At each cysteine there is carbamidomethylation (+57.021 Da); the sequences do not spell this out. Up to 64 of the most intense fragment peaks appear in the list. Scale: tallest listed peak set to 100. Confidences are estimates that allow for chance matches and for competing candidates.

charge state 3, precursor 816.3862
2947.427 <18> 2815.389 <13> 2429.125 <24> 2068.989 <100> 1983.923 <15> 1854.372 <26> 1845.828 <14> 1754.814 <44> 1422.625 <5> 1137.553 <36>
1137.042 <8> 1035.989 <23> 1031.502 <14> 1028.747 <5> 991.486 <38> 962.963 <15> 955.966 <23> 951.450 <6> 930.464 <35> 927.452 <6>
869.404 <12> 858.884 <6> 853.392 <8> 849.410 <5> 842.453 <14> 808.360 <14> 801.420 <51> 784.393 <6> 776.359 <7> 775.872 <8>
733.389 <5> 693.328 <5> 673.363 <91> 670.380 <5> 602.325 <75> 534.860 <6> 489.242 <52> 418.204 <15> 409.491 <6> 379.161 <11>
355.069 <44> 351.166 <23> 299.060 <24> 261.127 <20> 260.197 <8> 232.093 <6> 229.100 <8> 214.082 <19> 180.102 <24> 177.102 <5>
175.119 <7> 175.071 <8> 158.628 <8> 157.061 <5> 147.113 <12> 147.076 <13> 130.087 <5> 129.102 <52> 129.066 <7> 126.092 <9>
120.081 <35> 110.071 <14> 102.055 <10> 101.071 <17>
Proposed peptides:
  SSGFSGK[+42.0106]GFKFDETEQALANER - 90%
PTMs: acetylation on K7
Precursor mass error: -1.4 ppm
Intensity explained: 55%
Cleavages seen: 15 of 21
Protein match: Probable ATP-dependent RNA helicase DDX46 (DDX46, Q7L014)
Location: 770-791
Species: Homo sapiens
Precursor neutral mass: 2446.137 Da
Stretches of unproven order: K7-G8, K10-E13, N20-E21
Peak identities: 2068.989 y18, 673.363 y6, 602.325 y5, 489.242 y4, 801.420 y7, 991.486 y17²⁺, 930.464 y8, 120.081 F immonium, 351.166 a4, 214.082 b3-H2O, 101.071 Q immonium, 418.204 y3, 962.963 y16²⁺, 1845.828 b17, 1031.502 y9, 147.076 a2, 869.404 y15-NH3²⁺, 379.161 b4, 102.055 E immonium, 126.092 K(ac)-NH3 immonium, 175.071 b2, 775.872 y13²⁺, 175.119 y1, 784.393 y7-NH3, 232.093 b3, 157.061 b2-H2O, 849.410 y14²⁺

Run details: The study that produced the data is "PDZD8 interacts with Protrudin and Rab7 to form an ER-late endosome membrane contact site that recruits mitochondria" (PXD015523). The material is from Homo sapiens. The sample: strain: HCT116; material: cells; treatment: DSP crosslinking; extract: immunoprecipitation, on-bead tryptic digest. Protease: trypsin. Instrument of acquisition: Q Exactive Plus. The peak lists were processed by MaxQuant, which moves fragments of known charge to their 1+ m/z.